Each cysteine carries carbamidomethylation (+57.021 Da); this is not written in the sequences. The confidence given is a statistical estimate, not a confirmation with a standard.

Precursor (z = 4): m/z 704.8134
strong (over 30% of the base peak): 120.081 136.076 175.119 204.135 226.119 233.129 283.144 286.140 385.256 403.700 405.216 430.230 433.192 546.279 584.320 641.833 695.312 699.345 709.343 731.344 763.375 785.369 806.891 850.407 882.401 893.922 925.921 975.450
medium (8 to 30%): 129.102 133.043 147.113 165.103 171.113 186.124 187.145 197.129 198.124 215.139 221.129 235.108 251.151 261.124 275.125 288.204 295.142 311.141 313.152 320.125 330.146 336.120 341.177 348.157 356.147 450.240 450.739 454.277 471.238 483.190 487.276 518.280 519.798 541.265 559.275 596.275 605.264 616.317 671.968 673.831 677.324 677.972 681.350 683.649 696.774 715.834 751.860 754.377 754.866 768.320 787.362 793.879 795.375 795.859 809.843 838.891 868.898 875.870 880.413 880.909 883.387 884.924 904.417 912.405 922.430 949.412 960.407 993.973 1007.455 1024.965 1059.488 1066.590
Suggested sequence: LGDFYGDPQSSM[Oxidation]LGCLHHPEEPEGK (prob. 0.99)
Formula: C121H178N32O42S2
Calculated monoisotopic mass: 2815.2218 Da
Precursor mass error: +1.0 ppm
Share of listed intensity explained: 34%
Species: Homo sapiens
Measured neutral mass: 2815.224 Da
Assigned peaks:
* 147.11 = y1 +K
* 204.14 = y2 +G
* 430.23 = y4 +PE
* 559.28 = y5 +E
* 785.37 = y7 +PE
* 922.43 = y8 +H
* 1059.49 = y9 +H
* 695.31 = y12 2+ +GCL
* 751.86 = y13 2+ +L
* 868.90 = y15 2+ +SM[Oxidation]
* 912.41 = y16 2+ +S
* 1024.97 = y18 2+ +PQ
* 683.65 = y18 3+
* 171.11 = b2 +LG
* 286.14 = b3 +D
* 596.28 = b5 +FY
* 768.32 = b7 +GD
* 129.10 = y1-H2O
* 186.12 = y2-H2O
* 541.27 = y5-H2O
* 904.42 = y8-H2O
* 880.41 = y16-CH4SO 2+
* 295.14 = internal PQS-H2O
* 313.15 = internal PQS
* 320.13 = internal GDF
* 336.12 = internal YGD
* 356.15 = internal PEE
* 483.19 = internal GDFY
* 120.08 = imm. F
* 133.04 = imm. C(cam)
* 136.08 = imm. Y
* 880.91 = y16-CH4SO 2+ isotope

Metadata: Taxonomy: Homo sapiens. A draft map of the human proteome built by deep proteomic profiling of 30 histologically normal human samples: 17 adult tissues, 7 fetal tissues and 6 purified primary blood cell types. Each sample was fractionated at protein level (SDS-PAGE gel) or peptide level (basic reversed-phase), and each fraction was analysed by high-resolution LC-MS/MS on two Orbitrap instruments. Sample details: clinical group: histologically normal; time: fetal; material: ovary; extract: basic reversed-phase peptide fractionation; method: basic reversed-phase fractionation, LTQ Orbitrap Elite; fraction: 23. Protein cleavage by trypsin. Fragmentation mode: HCD.